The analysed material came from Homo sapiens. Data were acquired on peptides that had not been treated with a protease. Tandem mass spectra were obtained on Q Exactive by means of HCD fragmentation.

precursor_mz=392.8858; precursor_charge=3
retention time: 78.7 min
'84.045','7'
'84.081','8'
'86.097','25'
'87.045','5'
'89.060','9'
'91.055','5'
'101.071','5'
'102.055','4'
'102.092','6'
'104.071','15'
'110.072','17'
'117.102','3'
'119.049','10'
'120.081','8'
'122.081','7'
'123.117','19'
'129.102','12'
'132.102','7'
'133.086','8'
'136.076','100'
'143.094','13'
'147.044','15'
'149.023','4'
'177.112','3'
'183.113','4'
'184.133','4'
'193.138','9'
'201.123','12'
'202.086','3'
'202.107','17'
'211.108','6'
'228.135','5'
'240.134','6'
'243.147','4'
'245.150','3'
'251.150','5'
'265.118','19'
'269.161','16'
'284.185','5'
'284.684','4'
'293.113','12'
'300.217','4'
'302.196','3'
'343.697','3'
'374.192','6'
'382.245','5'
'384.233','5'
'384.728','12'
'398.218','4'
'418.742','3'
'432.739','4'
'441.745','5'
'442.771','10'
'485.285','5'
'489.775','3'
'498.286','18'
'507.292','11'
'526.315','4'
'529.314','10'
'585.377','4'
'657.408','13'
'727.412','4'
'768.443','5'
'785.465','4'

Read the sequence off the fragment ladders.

A neutral mass of 1175.636 Da follows from the precursor at m/z 392.8858 with charge 3+.

y series, reading in from the C-terminus, initial value water plus a proton (19.018):
y1 132.102: +113.084 = L/I
y2 269.161: +137.059 = H
y3 382.245: +113.084 = L/I
y4 529.314: +147.069 = F
y5 657.408: +128.094 = K
y6 785.465: +128.057 = Q
Step from the final y ion to the whole peptide (MH+): 391.18 = an unresolved gap

Putting the steps together: [gap 391.18]QKFLHL. This is not a full sequence. Read L as L or I.

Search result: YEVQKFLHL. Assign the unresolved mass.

391.18 Da is YEV, whose residues add up to 391.174.
The peptide's calculated mass is 1175.634 Da.

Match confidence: 0.99
Annotated peaks: 84.045 = immonium E-18 | 84.081 = immonium K-17 | 86.097 = immonium L/I | 101.071 = immonium Q | 102.055 = immonium E | 110.072 = immonium H | 120.081 = immonium F | 132.102 = y(1) | 136.076 = immonium Y | 228.135 = internal-VQ | 251.150 = y(2)-18 | 265.118 = a(2) | 269.161 = y(2) | 293.113 = b(2) | 382.245 = y(3) | 384.728 = y(6)-17^2 | 398.218 = internal-FLH | 442.771 = y(7)^2 | 498.286 = y(8)-18^2 | 507.292 = y(8)^2 | 526.315 = internal-KFLH | 529.314 = y(4) | 657.408 = y(5) | 768.443 = y(6)-17 | 785.465 = y(6)